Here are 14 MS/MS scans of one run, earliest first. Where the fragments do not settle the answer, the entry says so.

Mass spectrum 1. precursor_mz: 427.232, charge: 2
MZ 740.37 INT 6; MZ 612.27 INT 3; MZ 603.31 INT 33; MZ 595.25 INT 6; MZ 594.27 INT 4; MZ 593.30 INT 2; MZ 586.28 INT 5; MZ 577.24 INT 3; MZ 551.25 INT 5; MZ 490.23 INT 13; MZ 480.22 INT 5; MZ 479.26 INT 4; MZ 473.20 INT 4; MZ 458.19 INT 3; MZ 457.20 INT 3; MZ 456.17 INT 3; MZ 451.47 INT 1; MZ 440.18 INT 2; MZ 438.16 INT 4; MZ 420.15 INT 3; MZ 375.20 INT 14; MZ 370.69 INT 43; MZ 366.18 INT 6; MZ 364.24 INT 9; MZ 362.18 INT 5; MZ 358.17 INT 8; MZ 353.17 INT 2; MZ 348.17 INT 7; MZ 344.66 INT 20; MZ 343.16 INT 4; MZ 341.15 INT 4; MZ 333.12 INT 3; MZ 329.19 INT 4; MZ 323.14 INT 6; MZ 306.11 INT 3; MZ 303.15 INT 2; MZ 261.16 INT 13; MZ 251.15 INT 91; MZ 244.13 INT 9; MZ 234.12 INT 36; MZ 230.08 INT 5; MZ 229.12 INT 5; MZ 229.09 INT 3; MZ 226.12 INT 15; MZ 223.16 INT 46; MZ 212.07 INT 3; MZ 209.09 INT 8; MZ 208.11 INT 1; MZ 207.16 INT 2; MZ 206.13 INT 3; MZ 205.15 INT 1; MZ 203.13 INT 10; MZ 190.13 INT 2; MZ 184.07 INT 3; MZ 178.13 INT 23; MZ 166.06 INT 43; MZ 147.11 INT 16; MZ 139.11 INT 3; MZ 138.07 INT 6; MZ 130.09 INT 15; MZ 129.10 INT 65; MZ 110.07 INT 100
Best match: LHLN[Deamidated]NNK
Certainty: low
Competing matches: LHIN[Deamidated]NNK - low
Matched peaks for the leading candidate:
| m/z | ion |
|---|---|
| 110.07 | imm H |
| 251.15 | b_2 |
| 129.10 | y_1-H2O |
| 223.16 | a_2 |
| 370.69 | y_6^2+ |
| 603.31 | y_5 |
| 147.11 | y_1 |
| 130.09 | y_1-NH3 |
| 375.20 | y_3 |
| 490.23 | y_4 |
| 261.16 | y_2 |
| 364.24 | b_3 |
| 244.13 | y_2-NH3 |
| 358.17 | y_3-NH3 |
| 366.18 | int(HLN[Deamidated]) |
| 740.37 | y_6 |
| 362.18 | y_6-NH3^2+ |
| 480.22 | int(HLN[Deamidated]N) |
| 586.28 | y_5-NH3 |
| 230.08 | int(N[Deamidated]N) |
| 229.12 | int(LN[Deamidated]) |
| 343.16 | int(LN[Deamidated]N) |
| 473.20 | y_4-NH3 |
| 479.26 | b_4 |
| 229.09 | int(NN) |
| 457.20 | int(LN[Deamidated]NN) |
| 593.30 | b_5 |

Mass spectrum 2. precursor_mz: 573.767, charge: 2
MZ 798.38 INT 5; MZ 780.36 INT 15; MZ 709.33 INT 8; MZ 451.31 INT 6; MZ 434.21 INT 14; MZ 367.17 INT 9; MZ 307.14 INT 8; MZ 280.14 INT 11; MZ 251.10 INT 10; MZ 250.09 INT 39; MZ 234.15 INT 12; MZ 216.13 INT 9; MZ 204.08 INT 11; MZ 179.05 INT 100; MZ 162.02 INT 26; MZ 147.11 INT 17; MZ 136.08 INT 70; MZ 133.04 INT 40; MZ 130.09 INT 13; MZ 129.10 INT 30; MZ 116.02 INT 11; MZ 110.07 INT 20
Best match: AAHSSTATAVAC[Carbamidomethyl]
Certainty: high
Competing matches: none in contention
Molecular formula: C45H75N15O18S; Calculated monoisotopic mass: 1145.5135 Da; Bonds covered: 5 of 11; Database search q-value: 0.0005; Taxon: Equus caballus
Matched peaks:
| m/z | ion |
|---|---|
| 179.05 | y_1 |
| 133.04 | imm C(cam) |
| 250.09 | y_2 |
| 110.07 | imm H |
| 780.36 | y_8 |
| 280.14 | b_3 |
| 367.17 | b_4 |
| 709.33 | b_8-H2O |
| 798.38 | b_9 |

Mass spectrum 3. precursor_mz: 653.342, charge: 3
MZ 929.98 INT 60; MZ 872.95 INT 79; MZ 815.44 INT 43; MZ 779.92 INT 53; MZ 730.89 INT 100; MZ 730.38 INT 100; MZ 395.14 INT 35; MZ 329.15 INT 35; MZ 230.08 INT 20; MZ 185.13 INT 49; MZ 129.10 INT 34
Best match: VNDAVTND[Carbamidomethyl]RVQTTRPSK
Certainty: very low
Competing matches: none in contention
Matched peaks:
| m/z | ion |
|---|---|
| 730.38 | y_12^2+ |
| 730.89 | y_12^2+ iso1 |
| 872.95 | y_15^2+ |
| 929.98 | y_16^2+ |
| 779.92 | y_13^2+ |
| 815.44 | y_14^2+ |
| 329.15 | b_3 |
| 129.10 | y_1-H2O |
| 230.08 | int(ND) |

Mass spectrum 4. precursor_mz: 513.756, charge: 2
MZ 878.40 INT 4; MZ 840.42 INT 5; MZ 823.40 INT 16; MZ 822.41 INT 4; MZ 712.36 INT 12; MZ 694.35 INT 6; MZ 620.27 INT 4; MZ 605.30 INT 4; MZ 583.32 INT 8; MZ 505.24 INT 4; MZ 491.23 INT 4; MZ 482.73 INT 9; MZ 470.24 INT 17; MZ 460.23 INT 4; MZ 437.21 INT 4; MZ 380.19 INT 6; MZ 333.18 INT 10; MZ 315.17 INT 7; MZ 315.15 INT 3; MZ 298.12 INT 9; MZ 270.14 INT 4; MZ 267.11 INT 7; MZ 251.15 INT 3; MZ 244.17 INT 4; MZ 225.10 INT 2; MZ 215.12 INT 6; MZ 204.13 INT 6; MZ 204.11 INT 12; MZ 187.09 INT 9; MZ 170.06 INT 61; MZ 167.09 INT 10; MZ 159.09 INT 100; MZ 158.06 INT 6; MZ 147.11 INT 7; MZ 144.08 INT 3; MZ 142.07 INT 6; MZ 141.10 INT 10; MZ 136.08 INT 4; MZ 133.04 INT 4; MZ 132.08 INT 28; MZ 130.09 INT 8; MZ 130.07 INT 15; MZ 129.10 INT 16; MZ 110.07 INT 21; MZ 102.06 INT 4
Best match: WQELHE[Carbamidomethyl]K
Certainty: moderate
Competing matches: none in contention
Matched peaks:
| m/z | ion |
|---|---|
| 159.09 | imm W |
| 110.07 | imm H |
| 470.24 | y_3 |
| 129.10 | y_1-H2O |
| 823.40 | y_6-NH3 |
| 712.36 | y_5 |
| 333.18 | y_2 |
| 298.12 | b_2-NH3 |
| 130.09 | y_1-NH3 |
| 583.32 | y_4 |
| 147.11 | y_1 |
| 315.17 | y_2-H2O |
| 380.19 | int(ELH) |
| 694.35 | y_5-H2O |
| 840.42 | y_6 |
| 822.41 | y_6-H2O |
| 505.24 | precursor-NH3^2+ |
| 102.06 | imm E |
| 437.21 | int(LHE[Carbamidomethyl]) |
| 251.15 | int(LH) |
| 315.15 | b_2 |

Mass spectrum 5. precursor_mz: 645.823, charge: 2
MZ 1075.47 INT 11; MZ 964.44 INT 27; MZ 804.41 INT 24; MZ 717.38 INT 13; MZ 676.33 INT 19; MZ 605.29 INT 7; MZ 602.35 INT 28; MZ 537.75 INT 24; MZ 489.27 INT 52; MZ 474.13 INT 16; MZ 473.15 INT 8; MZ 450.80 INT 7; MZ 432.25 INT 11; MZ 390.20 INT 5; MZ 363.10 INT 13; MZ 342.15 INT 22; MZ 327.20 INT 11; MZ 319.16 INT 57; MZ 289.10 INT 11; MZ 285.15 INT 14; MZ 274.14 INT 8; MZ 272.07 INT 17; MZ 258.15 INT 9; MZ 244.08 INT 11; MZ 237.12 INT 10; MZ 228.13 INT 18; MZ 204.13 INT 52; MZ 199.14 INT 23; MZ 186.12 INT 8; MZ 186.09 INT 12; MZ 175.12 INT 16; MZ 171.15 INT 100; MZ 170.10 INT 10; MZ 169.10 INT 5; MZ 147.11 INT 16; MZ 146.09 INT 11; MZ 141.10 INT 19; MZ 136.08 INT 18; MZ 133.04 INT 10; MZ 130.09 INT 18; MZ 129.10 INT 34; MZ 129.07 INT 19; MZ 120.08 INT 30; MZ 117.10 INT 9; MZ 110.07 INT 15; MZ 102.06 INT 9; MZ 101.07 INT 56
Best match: VVQC[Carbamidomethyl]SDLGLD[Carbamidomethyl]K
Certainty: moderate
Competing matches: none in contention
Matched peaks:
| m/z | ion |
|---|---|
| 171.15 | a_2 |
| 319.16 | y_2 |
| 101.07 | imm Q |
| 489.27 | y_4 |
| 129.10 | y_1-H2O |
| 602.35 | y_5 |
| 964.44 | y_8 |
| 804.41 | y_7 |
| 537.75 | y_9-H2O^2+ |
| 199.14 | b_2 |
| 228.13 | int(VQ) |
| 130.09 | y_1-NH3 |
| 147.11 | y_1 |
| 717.38 | y_6 |
| 363.10 | int(C[Carbamidomethyl]SD) |
| 1075.47 | y_9-NH3 |
| 432.25 | y_3 |
| 289.10 | int(QC[Carbamidomethyl]) |
| 327.20 | b_3 |
| 133.04 | imm C(cam) |

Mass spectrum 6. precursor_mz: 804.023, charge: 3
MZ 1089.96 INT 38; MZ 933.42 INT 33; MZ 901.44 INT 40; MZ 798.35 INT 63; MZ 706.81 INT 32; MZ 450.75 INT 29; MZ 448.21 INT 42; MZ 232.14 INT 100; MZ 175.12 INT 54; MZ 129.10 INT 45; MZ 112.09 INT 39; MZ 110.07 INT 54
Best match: NC[Carbamidomethyl]RNPELNPC[Carbamidomethyl]SVNAQC[Carbamidomethyl]IEGR with a sodium ion in place of a proton (+21.982 Da); the site is not settled
Certainty: very low
Competing matches: none in contention
Matched peaks:
| m/z | ion |
|---|---|
| 232.14 | y_2 |
| 798.35 | precursor-NH3^3+ |
| 175.12 | y_1 |
| 112.09 | imm R-NH3 |
| 1089.96 | b_18^2+ |
| 933.42 | y_16^2+ |
| 706.81 | y_12^2+ |

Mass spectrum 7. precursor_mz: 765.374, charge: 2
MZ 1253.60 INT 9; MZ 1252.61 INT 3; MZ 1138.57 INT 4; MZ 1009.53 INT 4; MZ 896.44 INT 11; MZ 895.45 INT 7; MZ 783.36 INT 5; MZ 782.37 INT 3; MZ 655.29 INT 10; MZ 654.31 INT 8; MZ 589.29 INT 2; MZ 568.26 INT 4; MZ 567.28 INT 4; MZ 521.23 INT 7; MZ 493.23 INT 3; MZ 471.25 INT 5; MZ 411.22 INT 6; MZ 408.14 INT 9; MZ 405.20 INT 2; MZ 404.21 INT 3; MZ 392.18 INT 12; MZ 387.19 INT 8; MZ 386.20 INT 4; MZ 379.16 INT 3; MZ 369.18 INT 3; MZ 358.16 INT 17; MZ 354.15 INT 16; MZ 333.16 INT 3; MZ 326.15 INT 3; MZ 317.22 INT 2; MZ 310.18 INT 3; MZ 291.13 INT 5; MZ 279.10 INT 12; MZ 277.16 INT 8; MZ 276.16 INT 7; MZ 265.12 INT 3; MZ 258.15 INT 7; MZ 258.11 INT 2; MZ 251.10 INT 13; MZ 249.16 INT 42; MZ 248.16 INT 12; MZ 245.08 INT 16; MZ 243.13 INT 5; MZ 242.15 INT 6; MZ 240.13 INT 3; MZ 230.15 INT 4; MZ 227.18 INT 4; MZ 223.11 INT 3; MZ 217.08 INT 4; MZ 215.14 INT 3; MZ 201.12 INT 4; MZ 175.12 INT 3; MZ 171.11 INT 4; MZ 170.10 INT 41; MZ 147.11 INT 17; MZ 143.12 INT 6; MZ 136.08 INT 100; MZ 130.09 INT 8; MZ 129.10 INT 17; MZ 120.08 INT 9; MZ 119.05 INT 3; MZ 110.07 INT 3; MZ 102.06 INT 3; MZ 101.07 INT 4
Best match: LYDELLQ[Deamidated]SYQEK
Certainty: high
Competing matches: LYDELLQSYQ[Deamidated]EK - very low
Molecular formula: C69H104N14O25; Calculated monoisotopic mass: 1528.7297 Da; Bonds covered: 10 of 11; Taxon: Equus caballus
Matched peaks for the leading candidate:
| m/z | ion |
|---|---|
| 136.08 | imm Y |
| 249.16 | a_2 |
| 129.10 | y_1-H2O |
| 358.16 | int(DEL) |
| 147.11 | y_1 |
| 245.08 | int(DE) |
| 251.10 | int(SY) |
| 279.10 | int(YD) |
| 392.18 | b_3 |
| 896.44 | y_7 |
| 408.14 | int(YDE) |
| 1253.60 | y_10 |
| 387.19 | y_3-NH3 |
| 277.16 | b_2 |
| 654.31 | y_5 |
| 130.09 | y_1-NH3 |
| 276.16 | y_2 |
| 521.23 | b_4 |
| 258.15 | y_2-H2O |
| 783.36 | y_6 |
| 471.25 | int(DELL) |
| 243.13 | int(EL) |
| 101.07 | imm Q |
| 217.08 | int(Q[Deamidated]S) |
| 227.18 | int(LL) |
| 386.20 | y_3-H2O |
| 1009.53 | y_8 |
| 1138.57 | y_9 |
| 567.28 | y_4 |
| 404.21 | y_3 |
| 493.23 | a_4 |
| 102.06 | imm E |
| 223.11 | int(SY-CO) |
| 379.16 | int(SYQ) |
| 215.14 | int(EL-CO) |
| 258.11 | int(QE) |

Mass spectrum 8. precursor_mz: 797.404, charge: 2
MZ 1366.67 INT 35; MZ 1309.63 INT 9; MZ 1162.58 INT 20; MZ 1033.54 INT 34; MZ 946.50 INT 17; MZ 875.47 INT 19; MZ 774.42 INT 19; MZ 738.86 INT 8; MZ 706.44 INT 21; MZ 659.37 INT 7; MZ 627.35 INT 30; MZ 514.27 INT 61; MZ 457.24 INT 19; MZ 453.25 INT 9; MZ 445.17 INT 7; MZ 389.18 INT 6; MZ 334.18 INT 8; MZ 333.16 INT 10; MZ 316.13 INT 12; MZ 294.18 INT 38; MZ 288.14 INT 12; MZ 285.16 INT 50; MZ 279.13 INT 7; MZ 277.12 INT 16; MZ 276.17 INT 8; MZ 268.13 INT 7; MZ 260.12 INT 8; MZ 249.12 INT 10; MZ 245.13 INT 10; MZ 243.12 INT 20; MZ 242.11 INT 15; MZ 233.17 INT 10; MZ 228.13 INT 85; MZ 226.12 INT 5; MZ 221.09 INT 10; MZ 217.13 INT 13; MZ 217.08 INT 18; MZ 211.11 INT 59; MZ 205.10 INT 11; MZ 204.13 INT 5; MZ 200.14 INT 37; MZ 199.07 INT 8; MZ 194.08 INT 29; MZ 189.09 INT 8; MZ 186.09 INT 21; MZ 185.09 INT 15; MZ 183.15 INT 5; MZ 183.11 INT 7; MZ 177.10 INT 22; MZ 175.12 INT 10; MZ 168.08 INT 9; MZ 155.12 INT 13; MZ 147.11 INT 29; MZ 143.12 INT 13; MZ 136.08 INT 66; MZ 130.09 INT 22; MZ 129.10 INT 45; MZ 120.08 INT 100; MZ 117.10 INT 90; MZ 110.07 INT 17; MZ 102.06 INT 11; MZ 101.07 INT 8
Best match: VQGFESATFLGYFK
Certainty: very high
Competing matches: none in contention
Molecular formula: C77H108N16O21; Calculated monoisotopic mass: 1592.7875 Da; Bonds covered: 12 of 13; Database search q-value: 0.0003
Matched peaks:
| m/z | ion |
|---|---|
| 120.08 | imm F |
| 228.13 | b_2 |
| 136.08 | imm Y |
| 514.27 | y_4 |
| 211.11 | b_2-NH3 |
| 285.16 | b_3 |
| 129.10 | y_1-H2O |
| 294.18 | y_2 |
| 200.14 | a_2 |
| 1366.67 | y_12 |
| 1033.54 | y_9 |
| 627.35 | y_5 |
| 147.11 | y_1 |
| 177.10 | int(GF-CO) |
| 130.09 | y_1-NH3 |
| 186.09 | int(QG) |
| 1162.58 | y_10 |
| 774.42 | y_6 |
| 457.24 | y_3 |
| 875.47 | y_7 |
| 217.08 | int(ES) |
| 946.50 | y_8 |
| 277.12 | int(FE) |
| 242.11 | int(SAT-H2O) |
| 205.10 | int(GF) |
| 102.06 | imm E |
| 249.12 | int(TF) |
| 333.16 | int(QGF) |
| 221.09 | int(GY) |
| 101.07 | imm Q |
| 199.07 | int(ES-H2O) |
| 738.86 | y_13-H2O^2+ |
| 260.12 | int(SAT) |
| 189.09 | int(ES-CO) |
| 334.18 | int(LGY) |
| 276.17 | y_2-H2O |
| 268.13 | b_3-NH3 |

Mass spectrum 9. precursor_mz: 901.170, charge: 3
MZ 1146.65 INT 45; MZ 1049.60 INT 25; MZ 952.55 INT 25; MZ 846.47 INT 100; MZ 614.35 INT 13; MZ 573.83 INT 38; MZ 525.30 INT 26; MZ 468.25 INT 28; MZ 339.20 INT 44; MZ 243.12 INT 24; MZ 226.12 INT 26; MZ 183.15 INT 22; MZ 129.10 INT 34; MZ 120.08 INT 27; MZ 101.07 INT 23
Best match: PPLPQEAIPLQEELPPPQLPLEQK
Certainty: low
Competing matches: none in contention
Matched peaks:
| m/z | ion |
|---|---|
| 846.47 | b_8 |
| 1146.65 | y_10 |
| 339.20 | int(LPQ) |
| 573.83 | y_10^2+ |
| 129.10 | y_1-H2O |
| 468.25 | int(LPQE) |
| 525.30 | y_9^2+ |
| 226.12 | int(PQ) |
| 952.55 | y_8 |
| 1049.60 | y_9 |
| 101.07 | imm Q |
| 614.35 | y_5 |

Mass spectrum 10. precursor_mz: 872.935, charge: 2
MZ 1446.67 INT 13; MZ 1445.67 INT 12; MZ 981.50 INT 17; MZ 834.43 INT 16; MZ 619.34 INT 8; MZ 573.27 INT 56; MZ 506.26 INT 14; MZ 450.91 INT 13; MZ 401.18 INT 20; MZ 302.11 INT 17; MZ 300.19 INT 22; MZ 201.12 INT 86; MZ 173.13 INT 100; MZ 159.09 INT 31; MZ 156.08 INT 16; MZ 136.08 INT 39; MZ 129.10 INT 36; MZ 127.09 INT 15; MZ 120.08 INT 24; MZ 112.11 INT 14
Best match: TVVWDYFSQLSNSAK
Certainty: high
Competing matches: none in contention
Molecular formula: C80H117N19O25; Calculated monoisotopic mass: 1743.8468 Da; Bonds covered: 6 of 14; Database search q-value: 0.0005; Taxon: Equus caballus
Matched peaks:
| m/z | ion |
|---|---|
| 173.13 | a_2 |
| 201.12 | b_2 |
| 136.08 | imm Y |
| 129.10 | y_1-H2O |
| 159.09 | imm W |
| 120.08 | imm F |
| 300.19 | b_3 |
| 401.18 | int(VWD) |
| 981.50 | y_9 |
| 302.11 | int(WD) |
| 834.43 | y_8 |
| 506.26 | y_5 |
| 1446.67 | y_12 iso1 |
| 1445.67 | y_12 |
| 619.34 | y_6 |

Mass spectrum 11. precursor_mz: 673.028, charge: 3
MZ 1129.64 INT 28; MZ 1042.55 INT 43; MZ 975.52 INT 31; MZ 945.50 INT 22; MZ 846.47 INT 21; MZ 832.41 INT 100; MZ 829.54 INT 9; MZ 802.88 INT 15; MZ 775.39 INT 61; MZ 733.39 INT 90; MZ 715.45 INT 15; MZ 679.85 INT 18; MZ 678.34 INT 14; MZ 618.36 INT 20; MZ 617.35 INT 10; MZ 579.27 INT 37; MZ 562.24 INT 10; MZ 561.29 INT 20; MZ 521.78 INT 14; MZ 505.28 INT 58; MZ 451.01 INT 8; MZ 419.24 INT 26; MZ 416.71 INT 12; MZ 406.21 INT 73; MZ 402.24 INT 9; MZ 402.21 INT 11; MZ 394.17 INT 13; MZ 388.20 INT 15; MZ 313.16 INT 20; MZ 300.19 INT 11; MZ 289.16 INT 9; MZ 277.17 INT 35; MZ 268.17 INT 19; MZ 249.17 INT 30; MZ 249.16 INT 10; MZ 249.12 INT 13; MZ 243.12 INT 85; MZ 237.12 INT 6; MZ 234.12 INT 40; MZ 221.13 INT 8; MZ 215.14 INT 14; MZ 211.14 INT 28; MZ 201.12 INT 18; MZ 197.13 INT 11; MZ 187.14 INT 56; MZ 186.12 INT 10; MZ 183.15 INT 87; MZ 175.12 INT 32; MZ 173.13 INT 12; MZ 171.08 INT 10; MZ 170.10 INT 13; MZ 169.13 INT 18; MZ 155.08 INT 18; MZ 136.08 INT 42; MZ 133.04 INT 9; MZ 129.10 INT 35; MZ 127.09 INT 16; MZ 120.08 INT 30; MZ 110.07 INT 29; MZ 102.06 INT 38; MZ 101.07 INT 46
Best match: [Delta:H(2)C(2)]-IHEVLDLEPLGPVC[Carbamidomethyl]PFR
Certainty: high
Competing matches: none in contention
Calculated monoisotopic mass: 2016.0503 Da; Bonds covered: 14 of 16; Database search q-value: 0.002; Taxon: Equus caballus
Matched peaks:
| m/z | ion |
|---|---|
| 832.41 | y_7 |
| 733.39 | b_6 |
| 183.15 | int(PL-CO) |
| 406.21 | b_3 |
| 775.39 | y_6 |
| 505.28 | b_4 |
| 1042.55 | y_9 |
| 102.06 | imm E |
| 579.27 | y_4 |
| 277.17 | b_2 |
| 175.12 | y_1 |
| 975.52 | b_8 |
| 249.17 | a_2 |
| 120.08 | imm F |
| 110.07 | imm H |
| 211.14 | int(PL) |
| 419.24 | y_3 |
| 945.50 | y_8 |
| 846.47 | b_7 |
| 618.36 | b_5 |
| 268.17 | int(PLG) |
| 169.13 | int(PV-CO) |
| 155.08 | int(GP) |
| 127.09 | int(GP-CO) |
| 388.20 | y_6^2+ |
| 678.34 | y_5 |
| 521.78 | y_9^2+ |
| 416.71 | y_7^2+ |
| 402.21 | y_3-NH3 |
| 197.13 | int(PV) |
| 562.24 | y_4-NH3 |
| 133.04 | imm C(cam) |

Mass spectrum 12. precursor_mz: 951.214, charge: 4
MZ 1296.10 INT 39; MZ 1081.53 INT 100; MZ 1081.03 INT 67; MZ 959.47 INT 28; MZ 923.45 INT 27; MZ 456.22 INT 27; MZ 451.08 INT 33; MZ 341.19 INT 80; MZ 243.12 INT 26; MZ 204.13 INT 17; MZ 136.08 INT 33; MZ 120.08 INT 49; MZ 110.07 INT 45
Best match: VSNGAGPMVVSLVADEN[Deamidated]PFAQGALRSEDC[Carbamidomethyl]FILDHGK
Certainty: very low
Competing matches: VSN[Deamidated]GAGPMVVSLVADENPFAQGALRSEDC[Carbamidomethyl]FILDHGK - very low; VSNGAGPMVVSLVADENPFAQ[Deamidated]GALRSEDC[Carbamidomethyl]FILDHGK - very low
Matched peaks for the leading candidate:
| m/z | ion |
|---|---|
| 1081.53 | y_19^2+ iso1 |
| 341.19 | y_3 |
| 1081.03 | y_19^2+ |
| 120.08 | imm F |
| 110.07 | imm H |
| 1296.10 | y_23^2+ |
| 923.45 | y_16^2+ |
| 456.22 | y_4 |
| 204.13 | y_2 |

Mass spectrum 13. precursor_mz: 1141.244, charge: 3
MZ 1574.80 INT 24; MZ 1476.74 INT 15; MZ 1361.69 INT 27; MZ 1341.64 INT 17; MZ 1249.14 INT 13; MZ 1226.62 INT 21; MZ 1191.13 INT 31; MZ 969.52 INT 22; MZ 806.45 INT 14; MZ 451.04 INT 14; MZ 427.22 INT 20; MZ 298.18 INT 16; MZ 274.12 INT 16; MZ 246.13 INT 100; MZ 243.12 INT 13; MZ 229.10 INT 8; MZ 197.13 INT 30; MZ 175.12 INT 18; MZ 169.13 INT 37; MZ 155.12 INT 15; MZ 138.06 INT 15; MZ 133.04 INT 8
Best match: C[Carbamidomethyl]LPVTEPEN[Deamidated]GRLISSALELDQEYTFGQVVR
Certainty: high
Competing matches: none in contention
Molecular formula: C149H237N39O51S; Calculated monoisotopic mass: 3420.6871 Da; Bonds covered: 9 of 29; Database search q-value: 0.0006; Taxon: Equus caballus
Matched peaks:
| m/z | ion |
|---|---|
| 246.13 | a_2 |
| 169.13 | int(PV-CO) |
| 1191.13 | y_21^2+ |
| 197.13 | int(PV) |
| 1361.69 | y_24^2+ |
| 1574.80 | y_28^2+ |
| 969.52 | y_8 |
| 1226.62 | y_10 |
| 427.22 | int(PVTE) |
| 175.12 | y_1 |
| 1341.64 | y_11 |
| 274.12 | b_2 |
| 298.18 | int(PVT) |
| 1476.74 | y_26^2+ |
| 806.45 | y_7 |
| 133.04 | a_1 |

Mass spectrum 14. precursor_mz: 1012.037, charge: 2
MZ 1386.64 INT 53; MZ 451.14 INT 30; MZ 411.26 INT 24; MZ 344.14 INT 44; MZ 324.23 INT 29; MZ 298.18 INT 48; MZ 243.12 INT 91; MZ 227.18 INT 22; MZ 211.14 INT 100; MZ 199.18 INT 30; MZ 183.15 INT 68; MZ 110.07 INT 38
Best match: LLSPLLPDSLTTWEIHGM
Certainty: low
Competing matches: none in contention
Matched peaks:
| m/z | ion |
|---|---|
| 1386.64 | y_12 |
| 298.18 | int(LSP) |
| 344.14 | y_3 |
| 110.07 | imm H |
| 199.18 | a_2 |
| 324.23 | int(PLL) |
| 411.26 | b_4 |
| 227.18 | b_2 |

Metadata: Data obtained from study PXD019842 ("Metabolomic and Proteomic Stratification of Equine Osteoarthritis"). organism=Equus caballus. Sample conditions: material: synovial fluid; extract: ProteoMiner depleted. The digesting enzyme was trypsin. Acquisition instrument: Q Exactive.